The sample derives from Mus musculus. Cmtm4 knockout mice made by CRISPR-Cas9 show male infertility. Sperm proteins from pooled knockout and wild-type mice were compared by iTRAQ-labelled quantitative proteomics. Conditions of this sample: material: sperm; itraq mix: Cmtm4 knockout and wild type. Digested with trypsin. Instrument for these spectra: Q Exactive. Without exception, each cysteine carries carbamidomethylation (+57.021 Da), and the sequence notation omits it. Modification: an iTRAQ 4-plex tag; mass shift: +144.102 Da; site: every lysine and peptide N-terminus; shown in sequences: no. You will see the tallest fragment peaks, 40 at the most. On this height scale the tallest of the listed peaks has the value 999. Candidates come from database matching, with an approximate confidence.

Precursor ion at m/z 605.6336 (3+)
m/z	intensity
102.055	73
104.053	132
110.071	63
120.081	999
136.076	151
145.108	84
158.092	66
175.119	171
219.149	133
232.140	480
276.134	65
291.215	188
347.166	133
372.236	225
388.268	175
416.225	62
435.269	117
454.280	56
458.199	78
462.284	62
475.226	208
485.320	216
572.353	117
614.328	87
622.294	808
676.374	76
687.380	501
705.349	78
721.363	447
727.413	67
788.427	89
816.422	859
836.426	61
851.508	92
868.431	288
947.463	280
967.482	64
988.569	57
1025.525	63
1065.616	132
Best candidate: VQLSDEMFVFQDGR
Estimated probability: 99%
Modified residues: only the fixed ones
Elemental formula: C77[13C]3H123N20[15N]O25S
Theoretical neutral mass: 1813.8791 Da
Cleavages seen: 12 of 13
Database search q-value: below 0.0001
Residues whose order the peaks leave open: V1-Q2
Fragment ions:
- imm(E), 102.055
- imm(M), 104.053
- imm(F), 120.081
- intact tag, 145.108
- y1-NH3+, 158.092
- y1+, 175.119
- y2+, 232.140
- internal-FQ, 276.134
- y3+, 347.166
- b2+, 372.236
- y4-NH3+, 458.199
- y4+, 475.226
- b3+, 485.320
- b4+, 572.353
- y5+, 622.294
- b5+, 687.380
- y6+, 721.363
- a6+, 788.427
- b6+, 816.422
- y7+, 868.431
- b7+, 947.463